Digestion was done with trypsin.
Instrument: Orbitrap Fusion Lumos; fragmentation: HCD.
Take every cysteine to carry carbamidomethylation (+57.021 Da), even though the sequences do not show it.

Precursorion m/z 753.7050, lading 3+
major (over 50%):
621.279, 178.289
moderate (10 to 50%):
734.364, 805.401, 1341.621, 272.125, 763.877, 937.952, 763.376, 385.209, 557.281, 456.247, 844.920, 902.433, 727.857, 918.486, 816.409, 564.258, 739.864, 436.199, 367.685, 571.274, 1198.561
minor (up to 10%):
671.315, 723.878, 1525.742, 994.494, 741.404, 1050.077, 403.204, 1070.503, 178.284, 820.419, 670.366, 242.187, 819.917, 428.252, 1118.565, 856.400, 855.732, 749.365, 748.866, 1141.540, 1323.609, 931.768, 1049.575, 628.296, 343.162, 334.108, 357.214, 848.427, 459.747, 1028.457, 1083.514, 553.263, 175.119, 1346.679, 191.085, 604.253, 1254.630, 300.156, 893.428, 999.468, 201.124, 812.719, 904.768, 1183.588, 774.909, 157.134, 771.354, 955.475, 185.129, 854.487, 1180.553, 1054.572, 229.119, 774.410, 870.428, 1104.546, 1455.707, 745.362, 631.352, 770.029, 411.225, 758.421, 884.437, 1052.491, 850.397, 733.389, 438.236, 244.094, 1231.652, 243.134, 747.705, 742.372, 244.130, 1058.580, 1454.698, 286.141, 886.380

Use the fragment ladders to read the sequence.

Neutral mass 2258.093 Da (precursor m/z 753.7050, 3+).

y series | from C-terminus | start H2O + H+ (19.018):
y1 175.119: +156.101 = R
y3 436.199: +261.080 = a gap (could be C(+57.02) + T, or M(+15.99) + N, in either order)
y4 564.258: +128.059 = Q
y5 621.279: +57.021 = G
y6 734.364: +113.085 = L/I
y7 805.401: +71.037 = A
y8 918.486: +113.085 = L/I
y10 1118.565: +200.079 = a gap (could be A + E, in either order)
y11 1231.652: +113.087 = L/I
y12 1346.679: +115.027 = D
Remainder from the last y ion to MH+: 912.42 = unidentified residues

b ions read from the N-terminal end; the starting point is a proton (1.007):
b(n) 272.125: +271.118 = a gap (could be D + R, in either order)
b(n) 385.209: +113.084 = L/I
b(n) 456.247: +71.038 = A
b(n) 571.274: +115.027 = D
b(n) 628.296: +57.022 = G
b(n) 1028.457: +400.161 = unidentified residues
b(n) 1141.540: +113.083 = L/I
b(n) 1198.561: +57.021 = G
b(n) 1341.621: +143.060 = E(+14.02)
b(n) 1454.698: +113.077 = L/I
b(n) 1525.742: +71.044 = A

Between the cleavages of b 628.296 and y 1346.679, by the precursor mass: 285.13 = a gap (could be E + R, or V + W, in either order)

Partial sequence: <271.118>LADG<285.13>DLGE(me)LALGQ<261.080>R. I and L are not distinguished.

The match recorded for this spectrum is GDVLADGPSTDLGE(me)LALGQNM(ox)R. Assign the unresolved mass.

271.118 = GDV (calculated 271.117)
285.13 = PST (calculated 285.132)
261.080 = NM(ox) (calculated 261.078)
Its calculated mass is 2258.085 Da, and the precursor gives 2258.093.

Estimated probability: 90%
Ion assignments: 621.28 y5, 734.36 y6, 805.40 y7, 1341.62 b14, 272.13 b3, 937.95 y18++, 385.21 b4, 557.28 y5-CH4SO, 456.25 b5, 844.92 y16++, 902.43 y17++, 918.49 y8, 816.41 y15++, 564.26 y4, 436.20 y3, 367.69 y6++, 571.27 b6, 1198.56 b13, 1525.74 b16, 994.49 y19++, 741.40 y7-CH4SO, 403.20 y7++, 670.37 y6-CH4SO, 428.25 a5, 1118.57 y10, 1141.54 b12, 1323.61 b14-H2O, 628.30 b7, 343.16 internal GPST, 357.21 a4, 459.75 y8++, 1028.46 b11, 553.26 b6-H2O, 175.12 y1, 1346.68 y12, 604.25 y5-NH3, 300.16 internal LAD, 893.43 y17-H2O++, 201.12 internal DL-CO, 157.13 internal LA-CO, 185.13 internal LA, 854.49 y8-CH4SO, 1180.55 b13-H2O, 1054.57 y10-CH4SO, 229.12 internal DL, 1455.71 b15 isotope, 438.24 b5-H2O, 244.09 internal ADG, 1231.65 y11, 747.71 precursor-H2O+++, 244.13 a3, 1454.70 b15, 286.14 internal PST